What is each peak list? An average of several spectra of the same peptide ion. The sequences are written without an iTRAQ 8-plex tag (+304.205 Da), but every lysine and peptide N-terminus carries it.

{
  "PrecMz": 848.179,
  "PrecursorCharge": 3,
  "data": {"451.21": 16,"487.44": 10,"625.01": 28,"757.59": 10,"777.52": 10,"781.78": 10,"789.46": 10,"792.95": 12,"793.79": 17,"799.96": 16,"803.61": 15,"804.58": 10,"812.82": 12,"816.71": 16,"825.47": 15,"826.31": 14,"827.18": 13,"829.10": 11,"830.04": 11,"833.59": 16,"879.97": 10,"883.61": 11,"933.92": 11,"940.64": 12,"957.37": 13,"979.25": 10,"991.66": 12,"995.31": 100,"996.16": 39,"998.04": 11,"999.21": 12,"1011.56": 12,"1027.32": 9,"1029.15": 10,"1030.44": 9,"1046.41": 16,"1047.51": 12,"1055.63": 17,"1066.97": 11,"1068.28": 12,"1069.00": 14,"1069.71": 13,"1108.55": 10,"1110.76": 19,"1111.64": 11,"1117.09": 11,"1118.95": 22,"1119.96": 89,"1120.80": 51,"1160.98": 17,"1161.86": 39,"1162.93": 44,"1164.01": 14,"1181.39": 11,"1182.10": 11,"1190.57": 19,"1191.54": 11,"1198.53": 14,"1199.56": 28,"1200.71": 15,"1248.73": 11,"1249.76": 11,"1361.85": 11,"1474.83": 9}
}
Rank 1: ELTETLQEIIGAGKK
Match confidence: firm
Modified residues: only the fixed ones
Elemental formula: C92[13C]21H196N27[15N]3O34
Theoretical neutral mass: 2541.5146 Da
Stretches of unproven order: L2-E4, T5-L6, G11-K15
Peak identities: b8²⁺ 625.01; b4 777.52; y2 or y11²⁺ 883.61; b6 991.66; y14²⁺ 1055.63; y5 1069.00; b7 1119.96; b7 iso1 1120.80; y6 1182.10; b8 1248.73; b8 iso1 1249.76; b9 1361.85

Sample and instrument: Source organism: Arabidopsis thaliana. Fragmentation was done with CID. Expect fragment mass errors of up to 0.5 m/z.